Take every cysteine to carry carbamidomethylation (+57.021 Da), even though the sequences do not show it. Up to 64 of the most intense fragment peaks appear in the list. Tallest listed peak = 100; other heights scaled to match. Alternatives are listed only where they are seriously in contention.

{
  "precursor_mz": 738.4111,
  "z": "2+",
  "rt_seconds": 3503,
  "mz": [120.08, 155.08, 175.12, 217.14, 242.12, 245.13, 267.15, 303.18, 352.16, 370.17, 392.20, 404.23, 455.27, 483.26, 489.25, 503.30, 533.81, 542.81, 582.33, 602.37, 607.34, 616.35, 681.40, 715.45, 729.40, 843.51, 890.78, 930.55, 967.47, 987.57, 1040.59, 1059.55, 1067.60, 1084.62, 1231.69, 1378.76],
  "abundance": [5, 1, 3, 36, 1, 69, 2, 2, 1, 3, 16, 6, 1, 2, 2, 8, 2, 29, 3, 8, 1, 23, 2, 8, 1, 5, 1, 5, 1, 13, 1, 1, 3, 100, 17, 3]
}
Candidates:
* PFFPGSQLVVTQR (near certain, 99%)
Elemental formula: C69H106N18O18
Monoisotopic mass: 1474.7932 Da
Mass error: +9.7 ppm
Intensity explained: 97%
Neutral mass: 1474.808 Da
Fragment ions: 175.12 -> y1+, 303.18 -> y2+, 404.23 -> y3+, 503.30 -> y4+, 602.37 -> y5+, 715.45 -> y6+, 843.51 -> y7+, 930.55 -> y8+, 987.57 -> y9+, 1084.62 -> y10+, 542.81 -> y10++, 1231.69 -> y11+, 616.35 -> y11++, 1378.76 -> y12+, 245.13 -> b2+, 392.20 -> b3+, 489.25 -> b4+, 1067.60 -> y10-NH3+, 533.81 -> y10-H2O++, 607.34 -> y11-H2O++, 217.14 -> a2+, 729.40 -> prec-H2O++, 155.08 -> internal PG, 242.12 -> internal PGS, 370.17 -> internal PGSQ, 483.26 -> internal PGSQL, 582.33 -> internal PGSQLV, 120.08 -> Imm-F

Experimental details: The sample under study is from Homo sapiens. Fragmentation | HCD.